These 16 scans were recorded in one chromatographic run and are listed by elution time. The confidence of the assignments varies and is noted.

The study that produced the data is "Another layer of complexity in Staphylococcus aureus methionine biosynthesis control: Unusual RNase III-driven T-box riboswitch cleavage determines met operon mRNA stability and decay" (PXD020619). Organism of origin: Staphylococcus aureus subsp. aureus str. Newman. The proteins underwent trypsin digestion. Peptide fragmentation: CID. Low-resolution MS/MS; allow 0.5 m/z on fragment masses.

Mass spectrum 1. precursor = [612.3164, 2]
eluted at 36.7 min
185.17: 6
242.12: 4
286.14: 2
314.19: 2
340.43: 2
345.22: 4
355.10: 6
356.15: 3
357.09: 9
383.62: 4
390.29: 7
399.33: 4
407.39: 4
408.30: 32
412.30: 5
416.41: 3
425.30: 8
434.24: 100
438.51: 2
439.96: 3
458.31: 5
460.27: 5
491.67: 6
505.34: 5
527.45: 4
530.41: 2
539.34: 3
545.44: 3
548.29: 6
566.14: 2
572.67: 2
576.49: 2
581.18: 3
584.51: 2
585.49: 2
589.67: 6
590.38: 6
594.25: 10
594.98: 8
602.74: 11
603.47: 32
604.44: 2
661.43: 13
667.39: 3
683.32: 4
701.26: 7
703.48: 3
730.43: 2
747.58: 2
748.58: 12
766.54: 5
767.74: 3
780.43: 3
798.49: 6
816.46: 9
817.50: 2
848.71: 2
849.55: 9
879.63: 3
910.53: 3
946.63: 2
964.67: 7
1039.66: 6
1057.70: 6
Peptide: GALDTSGVDGR[Label:13C(6)15N(4)]R[Label:13C(6)15N(4)]
Confidence: secure, 99%
Fragment matches: 185.17 (y1) | 242.12 (b3) | 357.09 (b4) | 390.29 (y3-18) | 408.30 (y3) | 425.30 (y8-18^2+) | 434.24 (y8^2+) | 458.31 (b5) | 505.34 (y4-18) | 545.44 (b6) | 603.47 (p-18^2+) | 661.43 (y6-18) | 683.32 (b8-18) | 701.26 (b8) | 748.58 (y7-18) | 766.54 (y7) | 798.49 (b9-18) | 816.46 (b9) | 817.50 (b9 13C) | 849.55 (y8-18) | 1039.66 (b11)

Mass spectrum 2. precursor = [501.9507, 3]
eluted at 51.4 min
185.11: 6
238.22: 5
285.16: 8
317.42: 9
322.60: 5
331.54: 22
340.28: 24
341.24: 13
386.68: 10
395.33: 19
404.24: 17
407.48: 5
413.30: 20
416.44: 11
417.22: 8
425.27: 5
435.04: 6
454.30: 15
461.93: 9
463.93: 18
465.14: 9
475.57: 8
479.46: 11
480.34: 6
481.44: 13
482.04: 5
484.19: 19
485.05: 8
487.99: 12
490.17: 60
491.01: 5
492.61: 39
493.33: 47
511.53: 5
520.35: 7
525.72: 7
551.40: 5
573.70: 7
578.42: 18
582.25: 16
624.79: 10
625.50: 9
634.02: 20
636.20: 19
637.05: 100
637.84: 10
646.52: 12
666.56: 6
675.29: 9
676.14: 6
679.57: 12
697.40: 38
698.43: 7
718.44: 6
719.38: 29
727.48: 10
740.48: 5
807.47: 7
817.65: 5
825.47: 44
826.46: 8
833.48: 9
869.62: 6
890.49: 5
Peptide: TK[Label:13C(6)15N(2)]LNLTQDQLGEK[Label:13C(6)15N(2)]
Confidence: secure, 99%
Fragment matches: 238.22 (b2) | 340.28 (b6^2+ or y6-18^2+) | 341.24 (y3) | 395.33 (b7-18^2+) | 404.24 (b7^2+ or y7-18^2+) | 413.30 (y7^2+) | 454.30 (y4) | 461.93 (b8^2+) | 463.93 (y8^2+) | 520.35 (y9^2+) | 578.42 (b5) | 582.25 (y5 or b10^2+) | 634.02 (y11^2+) | 675.29 (b12^2+) | 679.57 (b6) | 697.40 (y6) | 698.43 (y6 13C) | 807.47 (b7) | 825.47 (y7) | 826.46 (y7 13C)

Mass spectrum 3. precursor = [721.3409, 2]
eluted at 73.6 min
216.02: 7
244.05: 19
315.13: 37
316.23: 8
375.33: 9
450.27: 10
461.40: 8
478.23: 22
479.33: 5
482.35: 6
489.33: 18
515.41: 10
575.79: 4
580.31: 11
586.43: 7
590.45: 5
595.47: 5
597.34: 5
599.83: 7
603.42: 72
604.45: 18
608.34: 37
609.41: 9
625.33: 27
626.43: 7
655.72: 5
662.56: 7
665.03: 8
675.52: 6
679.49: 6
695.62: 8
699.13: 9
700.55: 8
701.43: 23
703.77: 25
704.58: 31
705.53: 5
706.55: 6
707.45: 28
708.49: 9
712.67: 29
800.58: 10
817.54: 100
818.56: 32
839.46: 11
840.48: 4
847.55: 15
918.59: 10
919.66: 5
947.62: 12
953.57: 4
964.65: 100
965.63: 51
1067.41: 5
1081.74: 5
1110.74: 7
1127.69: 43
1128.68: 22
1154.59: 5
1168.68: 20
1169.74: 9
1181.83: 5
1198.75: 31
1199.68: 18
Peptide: [Carbamidomethyl]-GEAYFVDNNSLR
Confidence: favoured, 75%
Lower-ranked matches: something unlisted - outside chance, 25%
Fragment matches: 244.05 (b2) | 315.13 (b3) | 375.33 (y3) | 450.27 (a4) | 478.23 (b4) | 479.33 (b4 13C) | 489.33 (y4) | 586.43 (y5-17) | 597.34 (a5) | 599.83 (y10^2+) | 603.42 (y5) | 604.45 (y5 13C) | 625.33 (b5) | 626.43 (b5 13C) | 701.43 (y6-17) | 706.55 (b6-18) | 712.67 (p-18^2+) | 817.54 (y7) | 818.56 (y7 13C) | 839.46 (b7) | 840.48 (b7 13C) | 947.62 (y8-17) | 953.57 (b8) | 964.65 (y8) | 965.63 (y8 13C) | 1067.41 (b9) | 1110.74 (y9-17) | 1127.69 (y9) | 1128.68 (y9 13C) | 1154.59 (b10) | 1198.75 (y10) | 1199.68 (y10 13C)

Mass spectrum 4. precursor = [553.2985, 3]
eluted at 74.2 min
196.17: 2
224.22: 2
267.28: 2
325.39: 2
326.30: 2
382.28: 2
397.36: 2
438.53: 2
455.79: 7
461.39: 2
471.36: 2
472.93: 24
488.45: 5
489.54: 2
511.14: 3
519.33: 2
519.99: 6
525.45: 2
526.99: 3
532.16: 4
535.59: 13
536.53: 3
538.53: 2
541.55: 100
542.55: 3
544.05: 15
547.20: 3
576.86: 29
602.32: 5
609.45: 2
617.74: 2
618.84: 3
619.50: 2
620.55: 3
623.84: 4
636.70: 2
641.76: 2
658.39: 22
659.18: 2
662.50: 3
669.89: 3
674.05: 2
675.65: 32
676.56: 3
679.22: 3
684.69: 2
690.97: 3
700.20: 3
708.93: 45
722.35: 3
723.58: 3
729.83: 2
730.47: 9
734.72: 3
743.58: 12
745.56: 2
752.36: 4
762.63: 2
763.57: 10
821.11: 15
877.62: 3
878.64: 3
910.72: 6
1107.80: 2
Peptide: QLTYNQFTEK[Label:13C(6)15N(2)]LEK[Label:13C(6)15N(2)]
Confidence: secure, 99%
Fragment matches: 382.28 (y6^2+) | 455.79 (y7^2+) | 472.93 (y11^3+) | 519.99 (y8^2+) | 576.86 (y9^2+) | 602.32 (b5-18) | 658.39 (y10^2+) | 662.50 (y5) | 708.93 (y11^2+) | 730.47 (b6-18) | 743.58 (b12-18^2+) | 752.36 (b12^2+) | 763.57 (y6) | 910.72 (y7)

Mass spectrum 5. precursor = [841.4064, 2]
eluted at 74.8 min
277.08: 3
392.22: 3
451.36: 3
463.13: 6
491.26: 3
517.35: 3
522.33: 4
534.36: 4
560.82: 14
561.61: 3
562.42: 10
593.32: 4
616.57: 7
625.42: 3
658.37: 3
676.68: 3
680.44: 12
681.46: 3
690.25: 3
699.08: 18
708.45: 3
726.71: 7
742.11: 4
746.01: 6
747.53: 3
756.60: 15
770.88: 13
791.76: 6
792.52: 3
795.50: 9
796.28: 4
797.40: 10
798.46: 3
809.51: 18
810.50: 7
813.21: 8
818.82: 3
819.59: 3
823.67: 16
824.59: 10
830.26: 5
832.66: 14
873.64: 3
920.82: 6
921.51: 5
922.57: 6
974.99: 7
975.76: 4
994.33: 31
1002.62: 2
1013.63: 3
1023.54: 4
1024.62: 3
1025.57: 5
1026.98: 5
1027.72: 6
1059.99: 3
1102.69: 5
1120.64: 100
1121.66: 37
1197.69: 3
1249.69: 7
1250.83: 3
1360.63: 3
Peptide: VADFEPTIESAAEHR[Label:13C(6)15N(4)]
Confidence: secure, 99%
Fragment matches: 451.36 (y3) | 522.33 (y4) | 534.36 (a5) | 560.82 (y10^2+) | 562.42 (b5) | 593.32 (y5) | 625.42 (y11^2+) | 680.44 (y6) | 681.46 (y6 13C) | 699.08 (y12^2+) | 756.60 (y13^2+) | 809.51 (y7) | 810.50 (y7 13C) | 832.66 (p-18^2+) | 873.64 (b8) | 922.57 (y8) | 1002.62 (b9) | 1023.54 (y9) | 1102.69 (y10-18) | 1120.64 (y10) | 1121.66 (y10 13C) | 1249.69 (y11) | 1250.83 (y11 13C) | 1360.63 (b13)

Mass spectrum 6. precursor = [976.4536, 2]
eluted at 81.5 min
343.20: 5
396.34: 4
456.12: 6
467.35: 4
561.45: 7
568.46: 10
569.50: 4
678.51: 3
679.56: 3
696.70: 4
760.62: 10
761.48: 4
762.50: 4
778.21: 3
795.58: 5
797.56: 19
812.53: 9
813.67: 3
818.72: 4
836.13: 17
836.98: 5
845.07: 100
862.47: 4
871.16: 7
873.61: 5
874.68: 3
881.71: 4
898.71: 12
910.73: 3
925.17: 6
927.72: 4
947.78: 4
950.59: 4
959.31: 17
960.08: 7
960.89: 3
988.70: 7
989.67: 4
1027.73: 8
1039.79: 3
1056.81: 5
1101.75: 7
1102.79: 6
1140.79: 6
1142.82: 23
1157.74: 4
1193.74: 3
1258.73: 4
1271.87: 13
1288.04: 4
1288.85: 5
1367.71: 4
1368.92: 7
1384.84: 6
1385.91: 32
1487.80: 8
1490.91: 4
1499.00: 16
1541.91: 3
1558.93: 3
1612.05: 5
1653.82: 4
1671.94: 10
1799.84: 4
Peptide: YTPTSDGELDIAQGTSMR[Label:13C(6)15N(4)]
Confidence: uncertain, 60%
Lower-ranked matches: something unlisted - uncertain, 40%
Fragment matches: 561.45 (y5) | 760.62 (y7) | 761.48 (y7 13C) | 873.61 (y8) | 874.68 (y8 13C) | 988.70 (y9) | 989.67 (y9 13C) | 1101.75 (y10) | 1102.79 (y10 13C) | 1384.84 (y13-18) | 1385.91 (y13-17)

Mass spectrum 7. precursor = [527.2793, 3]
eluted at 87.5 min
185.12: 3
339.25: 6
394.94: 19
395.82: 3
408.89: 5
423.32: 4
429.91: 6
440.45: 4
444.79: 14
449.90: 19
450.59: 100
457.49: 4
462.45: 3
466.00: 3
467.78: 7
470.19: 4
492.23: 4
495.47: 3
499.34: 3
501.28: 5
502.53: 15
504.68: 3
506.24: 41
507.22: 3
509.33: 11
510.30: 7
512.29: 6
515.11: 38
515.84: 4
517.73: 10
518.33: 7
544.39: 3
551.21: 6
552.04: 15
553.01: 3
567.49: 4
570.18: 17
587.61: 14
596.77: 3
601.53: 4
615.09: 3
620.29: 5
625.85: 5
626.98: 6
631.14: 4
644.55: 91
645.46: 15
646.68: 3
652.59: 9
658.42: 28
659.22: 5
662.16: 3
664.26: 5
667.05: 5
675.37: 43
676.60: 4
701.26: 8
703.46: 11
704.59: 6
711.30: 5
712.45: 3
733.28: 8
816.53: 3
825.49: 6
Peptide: ETPLQLDHYLSQK[Label:13C(6)15N(2)]
Confidence: secure, 99%
Fragment matches: 444.79 (y11-18^3+) | 449.90 (y7^2+) | 450.59 (y11^3+) | 506.24 (y8^2+) | 570.18 (y9^2+) | 626.98 (y10^2+) | 675.37 (y11^2+)

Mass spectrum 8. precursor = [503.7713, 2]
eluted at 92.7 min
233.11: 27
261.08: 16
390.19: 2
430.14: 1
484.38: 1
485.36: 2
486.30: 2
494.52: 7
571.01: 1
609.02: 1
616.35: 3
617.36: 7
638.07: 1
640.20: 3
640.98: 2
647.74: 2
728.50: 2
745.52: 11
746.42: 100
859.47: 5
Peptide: FIEDFSIK[Label:13C(6)15N(2)]
Confidence: favoured, 80%
Lower-ranked matches: something unlisted - outside chance, 20%
Fragment matches: 233.11 (a2) | 261.08 (b2) | 390.19 (b3) | 484.38 (y4-18) | 485.36 (y4-17) | 617.36 (y5) | 728.50 (y6-18) | 746.42 (y6) | 859.47 (y7)

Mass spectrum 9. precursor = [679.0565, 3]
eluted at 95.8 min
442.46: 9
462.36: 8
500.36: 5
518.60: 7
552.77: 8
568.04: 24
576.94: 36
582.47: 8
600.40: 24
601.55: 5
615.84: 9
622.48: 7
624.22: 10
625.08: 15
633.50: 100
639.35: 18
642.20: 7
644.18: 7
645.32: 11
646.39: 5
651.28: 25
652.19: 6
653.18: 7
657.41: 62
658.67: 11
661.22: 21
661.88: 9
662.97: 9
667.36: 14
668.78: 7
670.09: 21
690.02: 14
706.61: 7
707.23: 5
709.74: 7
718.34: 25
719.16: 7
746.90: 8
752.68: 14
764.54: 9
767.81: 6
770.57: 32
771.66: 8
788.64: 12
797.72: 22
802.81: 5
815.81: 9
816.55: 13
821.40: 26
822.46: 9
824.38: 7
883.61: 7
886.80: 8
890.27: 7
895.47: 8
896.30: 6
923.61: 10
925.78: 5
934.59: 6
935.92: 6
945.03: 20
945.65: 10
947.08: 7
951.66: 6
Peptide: [Carbamidomethyl]-AQKPVDNITQIIGGTPVVK
Confidence: uncertain, 60%
Lower-ranked matches: something unlisted - uncertain, 40%
Fragment matches: 442.46 (y4 or y9^2+) | 462.36 (b8^2+) | 568.04 (b10-18^2+) | 576.94 (b10^2+) | 582.47 (y6-18) | 600.40 (y6) | 601.55 (y6 13C) | 633.50 (b11^2+) | 657.41 (y7) | 690.02 (b12^2+) | 770.57 (y8) | 771.66 (y8 13C) | 788.64 (b15-18^2+) | 797.72 (b15^2+) | 883.61 (y9) | 890.27 (y17^2+) | 923.61 (b8)

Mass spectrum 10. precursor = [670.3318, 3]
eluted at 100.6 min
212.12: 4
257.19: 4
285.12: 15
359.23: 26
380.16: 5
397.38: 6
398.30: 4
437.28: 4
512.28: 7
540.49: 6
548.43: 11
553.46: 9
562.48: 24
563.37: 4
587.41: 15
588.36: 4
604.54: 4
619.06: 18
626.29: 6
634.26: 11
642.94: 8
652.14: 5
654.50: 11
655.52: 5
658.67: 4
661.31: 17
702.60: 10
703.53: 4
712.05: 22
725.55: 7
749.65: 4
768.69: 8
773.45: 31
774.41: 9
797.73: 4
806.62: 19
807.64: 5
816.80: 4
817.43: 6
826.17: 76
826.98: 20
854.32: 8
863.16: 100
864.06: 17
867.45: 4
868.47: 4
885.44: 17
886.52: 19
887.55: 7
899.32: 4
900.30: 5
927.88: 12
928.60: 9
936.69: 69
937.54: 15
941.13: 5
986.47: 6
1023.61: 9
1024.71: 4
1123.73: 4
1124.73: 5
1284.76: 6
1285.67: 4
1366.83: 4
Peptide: HFLNNVC[Carbamidomethyl]THIADLDFGK[Label:13C(6)15N(2)]
Confidence: secure, 99%
Fragment matches: 212.12 (y2) | 257.19 (a2) | 285.12 (b2) | 359.23 (y3) | 380.16 (b3-18) | 398.30 (b3) | 553.46 (b9-18^2+) | 562.48 (b9^2+) | 587.41 (y5) | 588.36 (y5 13C) | 619.06 (b10^2+ or b16^3+) | 626.29 (b5) | 642.94 (y11^2+) | 654.50 (b11^2+) | 712.05 (b12^2+) | 725.55 (b6) | 749.65 (y13^2+) | 773.45 (y7) | 774.41 (y7 13C) | 806.62 (y14^2+) | 826.17 (b14^2+) | 863.16 (y15^2+) | 867.45 (b7-18) | 885.44 (b7) | 886.52 (y8) | 887.55 (y8 13C) | 936.69 (y16^2+) | 986.47 (b8) | 1023.61 (y9) | 1024.71 (y9 13C) | 1124.73 (y10) | 1284.76 (y11) | 1285.67 (y11 13C)

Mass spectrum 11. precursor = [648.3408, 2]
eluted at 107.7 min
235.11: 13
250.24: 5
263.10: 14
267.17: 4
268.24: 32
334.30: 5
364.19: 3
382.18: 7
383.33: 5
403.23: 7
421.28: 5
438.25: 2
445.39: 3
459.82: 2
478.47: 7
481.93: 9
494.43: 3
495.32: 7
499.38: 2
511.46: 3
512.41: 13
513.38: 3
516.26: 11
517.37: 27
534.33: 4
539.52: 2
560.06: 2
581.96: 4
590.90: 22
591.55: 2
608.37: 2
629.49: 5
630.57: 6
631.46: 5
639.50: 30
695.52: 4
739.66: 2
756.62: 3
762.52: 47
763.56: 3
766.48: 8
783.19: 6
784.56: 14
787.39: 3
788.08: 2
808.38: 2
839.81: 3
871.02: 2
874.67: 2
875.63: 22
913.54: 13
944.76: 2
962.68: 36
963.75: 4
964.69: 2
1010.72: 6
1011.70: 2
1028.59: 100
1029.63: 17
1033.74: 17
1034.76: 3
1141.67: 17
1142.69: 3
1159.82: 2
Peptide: DFASLLHEDLK[Label:13C(6)15N(2)]
Confidence: secure, 99%
Fragment matches: 235.11 (a2) | 250.24 (y2-18) | 263.10 (b2) | 268.24 (y2) | 334.30 (b3) | 383.33 (y3) | 403.23 (b4-18) | 421.28 (b4) | 481.93 (y8^2+) | 494.43 (y4-18) | 495.32 (y4-17) | 512.41 (y4) | 513.38 (y4 13C) | 516.26 (b5-18) | 517.37 (y9^2+ or b5-17) | 534.33 (b5) | 590.90 (y10^2+) | 629.49 (b6-18) | 639.50 (p-18^2+) | 762.52 (y6) | 763.56 (y6 13C) | 766.48 (b7-18) | 784.56 (b7) | 875.63 (y7) | 913.54 (b8) | 962.68 (y8) | 963.75 (y8 13C) | 1028.59 (b9) | 1029.63 (b9 13C) | 1033.74 (y9) | 1034.76 (y9 13C) | 1141.67 (b10) | 1142.69 (b10 13C)

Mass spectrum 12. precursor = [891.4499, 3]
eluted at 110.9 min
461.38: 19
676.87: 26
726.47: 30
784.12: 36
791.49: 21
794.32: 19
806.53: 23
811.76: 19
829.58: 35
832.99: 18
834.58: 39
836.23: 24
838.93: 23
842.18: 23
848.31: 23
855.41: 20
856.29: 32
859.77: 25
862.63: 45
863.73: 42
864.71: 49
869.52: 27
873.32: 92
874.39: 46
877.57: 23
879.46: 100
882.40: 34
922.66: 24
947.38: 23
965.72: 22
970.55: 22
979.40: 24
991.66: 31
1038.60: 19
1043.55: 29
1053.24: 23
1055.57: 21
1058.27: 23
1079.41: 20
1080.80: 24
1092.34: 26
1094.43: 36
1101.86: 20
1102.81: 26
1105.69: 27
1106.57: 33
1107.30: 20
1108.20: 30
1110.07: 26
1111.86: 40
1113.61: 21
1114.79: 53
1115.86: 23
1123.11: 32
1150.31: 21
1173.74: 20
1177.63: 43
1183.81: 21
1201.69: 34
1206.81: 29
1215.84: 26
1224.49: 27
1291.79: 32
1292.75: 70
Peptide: K[Label:13C(6)15N(2)]SDEPIALTYDETGTDVNFGALTAK[Label:13C(6)15N(2)]
Confidence: uncertain, 60%
Lower-ranked matches: something unlisted - uncertain, 40%
Fragment matches: 806.53 (b15-18^2+) | 829.58 (y8) | 855.41 (y16^2+) | 862.63 (b8) | 873.32 (b16^2+) | 922.66 (b17^2+) | 970.55 (b18-18^2+) | 979.40 (b18^2+) | 1043.55 (y10) | 1053.24 (b19^2+) | 1173.74 (b22^2+) | 1201.69 (y12)

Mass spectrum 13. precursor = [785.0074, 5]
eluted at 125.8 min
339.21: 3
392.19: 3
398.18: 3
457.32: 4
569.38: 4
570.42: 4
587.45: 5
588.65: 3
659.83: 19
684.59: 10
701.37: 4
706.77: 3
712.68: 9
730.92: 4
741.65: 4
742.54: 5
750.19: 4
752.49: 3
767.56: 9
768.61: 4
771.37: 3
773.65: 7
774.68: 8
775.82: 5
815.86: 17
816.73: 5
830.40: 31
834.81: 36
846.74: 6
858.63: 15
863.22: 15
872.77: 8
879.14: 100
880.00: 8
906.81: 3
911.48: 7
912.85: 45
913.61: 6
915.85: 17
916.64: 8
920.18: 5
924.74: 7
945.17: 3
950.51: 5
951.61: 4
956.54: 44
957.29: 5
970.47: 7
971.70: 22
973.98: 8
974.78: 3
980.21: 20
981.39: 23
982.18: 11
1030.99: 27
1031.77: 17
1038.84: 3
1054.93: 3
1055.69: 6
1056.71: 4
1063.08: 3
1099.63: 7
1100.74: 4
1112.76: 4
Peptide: QVFVIPGNEAMTPIAEVHTEISEPDHQAILDFAK[Label:13C(6)15N(2)]R[Label:13C(6)15N(4)]
Confidence: probable, 90%
Fragment matches: 392.19 (y3) | 569.38 (b5-18) | 587.45 (b5) | 684.59 (b6) | 767.56 (y6) | 768.61 (y6 13C) | 879.14 (y23^3+) | 912.85 (y24^3+) | 956.54 (y25^3+ or a9) | 980.21 (y26^3+) | 1055.69 (b10) | 1056.71 (b10 13C) | 1063.08 (y18^2+) | 1112.76 (y19^2+)

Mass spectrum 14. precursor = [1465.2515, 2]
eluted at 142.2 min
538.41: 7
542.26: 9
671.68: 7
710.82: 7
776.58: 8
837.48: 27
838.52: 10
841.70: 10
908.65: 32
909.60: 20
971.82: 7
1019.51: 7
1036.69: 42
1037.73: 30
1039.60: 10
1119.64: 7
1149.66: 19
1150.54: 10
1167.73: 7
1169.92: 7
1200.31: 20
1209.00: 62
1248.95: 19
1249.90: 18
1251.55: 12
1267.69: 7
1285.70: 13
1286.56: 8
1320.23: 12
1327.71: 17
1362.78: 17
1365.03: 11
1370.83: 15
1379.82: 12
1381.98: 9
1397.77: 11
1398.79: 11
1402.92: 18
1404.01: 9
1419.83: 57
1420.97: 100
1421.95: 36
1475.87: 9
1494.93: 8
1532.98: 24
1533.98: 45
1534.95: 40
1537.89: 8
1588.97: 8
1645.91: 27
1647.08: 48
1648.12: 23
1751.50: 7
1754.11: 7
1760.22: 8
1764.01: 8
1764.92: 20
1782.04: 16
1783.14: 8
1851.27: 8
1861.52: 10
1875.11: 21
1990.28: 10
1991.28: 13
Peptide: ETGLNPSEIDEVIIGNVLQAGQGQNPAR[Label:13C(6)15N(4)]
Confidence: probable, 90%
Fragment matches: 710.82 (y14^2+) | 837.48 (y8) | 838.52 (y8 13C) | 908.65 (y9) | 909.60 (y9 13C) | 1019.51 (y10-17) | 1036.69 (y10) | 1037.73 (y10 13C) | 1039.60 (b10-17) | 1149.66 (y11) | 1150.54 (y11 13C) | 1167.73 (b11-18) | 1248.95 (y12) | 1249.90 (y12 13C) | 1267.69 (b12-17) | 1362.78 (y13) | 1379.82 (b13-18) | 1397.77 (b13) | 1398.79 (b13 13C) | 1419.83 (y14) | 1532.98 (y15) | 1645.91 (y16) | 1764.01 (b17-17)

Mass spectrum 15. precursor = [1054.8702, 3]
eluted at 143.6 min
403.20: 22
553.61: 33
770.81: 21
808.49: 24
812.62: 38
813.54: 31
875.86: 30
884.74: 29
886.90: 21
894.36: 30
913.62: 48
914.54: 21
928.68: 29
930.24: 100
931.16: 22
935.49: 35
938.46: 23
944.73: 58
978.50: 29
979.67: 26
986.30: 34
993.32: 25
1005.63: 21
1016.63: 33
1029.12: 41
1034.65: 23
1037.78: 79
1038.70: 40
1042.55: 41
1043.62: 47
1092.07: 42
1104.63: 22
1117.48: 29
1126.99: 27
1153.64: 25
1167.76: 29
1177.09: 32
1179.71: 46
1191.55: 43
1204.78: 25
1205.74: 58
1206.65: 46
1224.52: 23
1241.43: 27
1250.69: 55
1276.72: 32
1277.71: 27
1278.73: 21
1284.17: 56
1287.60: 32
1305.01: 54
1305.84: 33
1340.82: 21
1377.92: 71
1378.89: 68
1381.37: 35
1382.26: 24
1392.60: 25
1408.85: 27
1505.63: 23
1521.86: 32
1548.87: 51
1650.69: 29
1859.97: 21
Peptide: APHNISANEAVSLPLTGITAYETFFDTFK[Label:13C(6)15N(2)]
Confidence: probable, 90%
Fragment matches: 808.49 (b16^2+) | 812.62 (y6) | 884.74 (b18-18^2+) | 913.62 (y7) | 914.54 (y7 13C) | 930.24 (y16^2+) | 1005.63 (b10) | 1042.55 (y8) | 1104.63 (b11) | 1179.71 (y21^2+) | 1191.55 (b12) | 1205.74 (y9) | 1206.65 (y9 13C) | 1276.72 (y10) | 1277.71 (y10 13C) | 1305.01 (b13) | 1305.84 (b13 13C) | 1377.92 (y11) | 1378.89 (y11 13C)

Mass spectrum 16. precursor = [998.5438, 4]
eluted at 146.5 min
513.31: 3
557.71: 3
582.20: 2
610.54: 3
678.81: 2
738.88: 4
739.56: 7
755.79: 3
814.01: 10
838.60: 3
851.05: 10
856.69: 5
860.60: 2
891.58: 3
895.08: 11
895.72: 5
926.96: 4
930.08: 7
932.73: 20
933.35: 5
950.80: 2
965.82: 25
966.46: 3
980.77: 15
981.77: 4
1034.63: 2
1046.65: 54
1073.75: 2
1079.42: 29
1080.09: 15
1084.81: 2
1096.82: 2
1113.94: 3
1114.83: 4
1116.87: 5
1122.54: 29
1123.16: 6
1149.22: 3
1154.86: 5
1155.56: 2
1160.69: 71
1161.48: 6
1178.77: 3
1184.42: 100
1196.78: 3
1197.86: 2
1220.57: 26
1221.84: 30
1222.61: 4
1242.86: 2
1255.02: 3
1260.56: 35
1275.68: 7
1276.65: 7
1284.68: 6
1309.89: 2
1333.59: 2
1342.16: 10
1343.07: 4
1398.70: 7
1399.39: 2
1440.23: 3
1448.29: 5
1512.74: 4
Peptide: GGVDLANEVLEVIDQPNSFK[Label:13C(6)15N(2)]PLYELELPLEQK[Label:13C(6)15N(2)]IEK[Label:13C(6)15N(2)]
Confidence: probable, 90%
Fragment matches: 513.31 (b6) | 814.01 (y20^3+) | 895.08 (y22^3+) | 932.73 (y23^3+) | 965.82 (y24^3+) | 1046.65 (y26^3+) | 1079.42 (y27^3+ or b11-18) | 1114.83 (y18^2+) | 1122.54 (y28^3+) | 1160.69 (y29^3+) | 1184.42 (y30^3+) | 1196.78 (b12) | 1197.86 (b12 13C) | 1220.57 (y20^2+) | 1221.84 (y31^3+) | 1242.86 (y10) | 1342.16 (y22^2+)